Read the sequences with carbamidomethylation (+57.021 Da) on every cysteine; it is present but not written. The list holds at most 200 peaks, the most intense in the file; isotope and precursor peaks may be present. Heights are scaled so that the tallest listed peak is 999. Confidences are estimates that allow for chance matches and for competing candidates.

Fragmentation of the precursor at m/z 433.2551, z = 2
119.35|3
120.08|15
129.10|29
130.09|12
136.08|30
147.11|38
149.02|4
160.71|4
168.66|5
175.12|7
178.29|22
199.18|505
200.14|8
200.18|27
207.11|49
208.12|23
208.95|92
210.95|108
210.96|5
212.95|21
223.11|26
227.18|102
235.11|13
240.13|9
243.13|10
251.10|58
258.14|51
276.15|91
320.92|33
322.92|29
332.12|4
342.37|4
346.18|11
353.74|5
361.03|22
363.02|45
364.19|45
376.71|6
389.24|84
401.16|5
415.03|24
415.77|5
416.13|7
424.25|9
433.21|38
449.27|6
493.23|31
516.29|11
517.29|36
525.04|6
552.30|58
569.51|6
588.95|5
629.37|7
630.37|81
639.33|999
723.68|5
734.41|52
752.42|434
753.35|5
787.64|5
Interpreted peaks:
129.10 → y1-H2O
130.09 → y1-NH3
136.08 → imm(Y)
147.11 → y1
199.18 → a2
200.18 → a2 iso1
223.11 → SY-CO internal
227.18 → b2
243.13 → LE internal
251.10 → SY internal
258.14 → y2-H2O
276.15 → y2
346.18 → LSY-H2O internal
364.19 → LSY internal
376.71 → y6++
389.24 → y3
424.25 → precursor-H2O++
493.23 → SYLE internal
552.30 → y4
639.33 → y5
734.41 → y6-H2O
752.42 → y6
Possible peptides:
1) LLSYLEK, medium, 65%
2) LISYLEK, very low, 15%
3) ILSYLEK, very low, 15%
Neutral mass: 864.496 Da

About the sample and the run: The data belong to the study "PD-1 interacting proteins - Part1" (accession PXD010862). The biological source of the sample is Mus musculus. Sample conditions: material: CD4+ effector T cells; extract: Strep-Tactin affinity purification of PD-1 complexes. The proteins underwent trypsin digestion. Source instrument: Orbitrap Fusion Lumos. Charge deconvolution was applied to those fragments whose charge was readable.